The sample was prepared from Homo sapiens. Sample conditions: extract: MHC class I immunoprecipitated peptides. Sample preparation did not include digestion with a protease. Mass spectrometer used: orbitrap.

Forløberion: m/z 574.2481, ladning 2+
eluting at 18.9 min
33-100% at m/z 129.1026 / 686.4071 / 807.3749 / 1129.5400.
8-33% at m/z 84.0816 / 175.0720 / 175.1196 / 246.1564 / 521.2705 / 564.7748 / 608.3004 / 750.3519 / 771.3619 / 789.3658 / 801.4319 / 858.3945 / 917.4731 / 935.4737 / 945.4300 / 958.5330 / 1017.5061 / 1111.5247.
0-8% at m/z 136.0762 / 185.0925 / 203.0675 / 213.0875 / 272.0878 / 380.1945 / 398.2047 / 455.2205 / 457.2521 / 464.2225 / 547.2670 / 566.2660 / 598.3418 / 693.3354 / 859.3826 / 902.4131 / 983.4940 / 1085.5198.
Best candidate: DSSSYSSASTR - 99%
Calculated monoisotopic mass: 1146.4789 Da; Error: +2.4 ppm; Backbone bonds with an ion: 6 of 10; From protein: Golgin subfamily A member 3 (GOLGA3, Q08378); Position in protein: 316-326; Residues whose order the peaks leave open: D1-S2, S7-T10
Interpreted peaks: 175.1196: y1 | 521.2705: y5 | 608.3004: y6 | 771.3619: y7 | 858.3945: y8 | 945.4300: y9 | 203.0675: b2 | 272.0878: b3-H2O | 175.0720: a2 | 136.0762: imm(Y)